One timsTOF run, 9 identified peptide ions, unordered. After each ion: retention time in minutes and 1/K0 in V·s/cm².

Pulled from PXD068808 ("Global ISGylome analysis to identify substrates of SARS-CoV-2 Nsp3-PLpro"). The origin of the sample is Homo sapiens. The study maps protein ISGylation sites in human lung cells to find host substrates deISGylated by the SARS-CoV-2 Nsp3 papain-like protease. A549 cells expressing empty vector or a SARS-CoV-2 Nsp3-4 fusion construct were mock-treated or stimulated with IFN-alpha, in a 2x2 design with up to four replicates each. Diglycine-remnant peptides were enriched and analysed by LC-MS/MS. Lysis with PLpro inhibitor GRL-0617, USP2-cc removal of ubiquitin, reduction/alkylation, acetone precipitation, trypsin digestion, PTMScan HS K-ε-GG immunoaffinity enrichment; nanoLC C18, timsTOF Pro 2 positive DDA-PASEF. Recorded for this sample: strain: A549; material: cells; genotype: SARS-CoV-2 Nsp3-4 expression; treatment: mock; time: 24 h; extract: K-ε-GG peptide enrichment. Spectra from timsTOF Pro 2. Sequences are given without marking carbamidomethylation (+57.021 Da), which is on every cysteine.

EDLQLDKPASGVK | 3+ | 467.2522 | 24.9 min | 0.740
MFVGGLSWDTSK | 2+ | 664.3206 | 40.2 min | 0.902
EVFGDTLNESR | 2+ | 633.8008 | 29.4 min | 0.871
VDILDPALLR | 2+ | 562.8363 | 43.6 min | 0.841
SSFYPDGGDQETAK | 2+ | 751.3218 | 25.3 min | 0.939
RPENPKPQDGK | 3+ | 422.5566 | 12.5 min | 0.720
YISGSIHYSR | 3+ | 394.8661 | 23.2 min | 0.722
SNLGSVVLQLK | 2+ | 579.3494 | 38.6 min | 0.887
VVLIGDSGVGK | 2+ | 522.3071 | 30.4 min | 0.817